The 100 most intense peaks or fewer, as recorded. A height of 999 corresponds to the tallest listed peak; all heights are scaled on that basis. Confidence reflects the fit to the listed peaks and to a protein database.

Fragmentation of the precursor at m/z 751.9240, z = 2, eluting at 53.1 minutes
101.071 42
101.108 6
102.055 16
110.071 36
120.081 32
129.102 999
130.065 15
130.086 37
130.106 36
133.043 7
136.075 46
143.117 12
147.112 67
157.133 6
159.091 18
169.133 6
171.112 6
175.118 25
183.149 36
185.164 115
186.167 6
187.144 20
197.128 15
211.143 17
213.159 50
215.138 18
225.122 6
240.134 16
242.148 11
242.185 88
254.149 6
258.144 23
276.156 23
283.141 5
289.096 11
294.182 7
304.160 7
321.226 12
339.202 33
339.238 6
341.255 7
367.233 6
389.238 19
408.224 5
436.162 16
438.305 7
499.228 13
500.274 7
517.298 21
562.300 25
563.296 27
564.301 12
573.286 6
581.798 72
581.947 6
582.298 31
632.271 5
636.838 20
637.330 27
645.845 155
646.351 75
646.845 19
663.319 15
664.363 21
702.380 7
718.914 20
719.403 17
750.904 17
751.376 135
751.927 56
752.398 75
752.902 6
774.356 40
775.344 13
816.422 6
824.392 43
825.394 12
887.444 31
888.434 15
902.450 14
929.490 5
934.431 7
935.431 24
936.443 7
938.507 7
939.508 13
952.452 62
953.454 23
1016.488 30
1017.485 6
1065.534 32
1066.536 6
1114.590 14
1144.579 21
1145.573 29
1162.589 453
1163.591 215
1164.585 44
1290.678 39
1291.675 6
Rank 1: VLKPIQC[+57.0215]FQLEK (0.99)
Elemental formula: C69H115N17O18S
Mass error: +0.5 ppm
Cleavages seen: 11 of 11
Neutral mass: 1501.833 Da
Identified fragments:
ion	m/z
immonium Q	101.07
immonium K	101.11
immonium E	102.06
immonium F	120.08
y1-H2O+	129.10
y1-NH3+	130.09
y1-H2O+ M+1	130.11
immonium C(cam)	133.04
y1+	147.11
internal PI-CO	183.15
a2+	185.16
a2+ M+1	186.17
internal PI	211.14
b2+	213.16
internal IQ	242.15
internal LK	242.19
y2-H2O+	258.14
y2+	276.16
internal QC[+57.0215]	289.10
internal PIQ	339.20
internal LKP	339.24
b3+	341.26
y3+	389.24
internal QC[+57.0215]F	436.16
b4+	438.31
internal PIQC[+57.0215]	499.23
y4-NH3+	500.27
y4+	517.30
y9-NH3++	573.29
y9++	581.80
y9++ M+1	582.30
y10-H2O++	636.84
y10-NH3++	637.33
y10++	645.85
y10++ M+1	646.35
y5+	664.36
y11++	702.38
internal PIQC[+57.0215]FQ	774.36
y6+	824.39
y6+ M+1	825.39
y7-NH3+	935.43
y7-NH3+ M+1	936.44
y7+	952.45
y7+ M+1	953.45
y8+	1065.53
y8+ M+1	1066.54
y9-H2O+	1144.58
y9-H2O+ M+1	1145.57
y9+	1162.59
y9+ M+1	1163.59
y9+ M+2	1164.59
y10+	1290.68
y10+ M+1	1291.68

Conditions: Sample origin: Homo sapiens. Recorded for this sample: material: ejaculated spermatozoa. The digestion used trypsin. Fragmentation | HCD.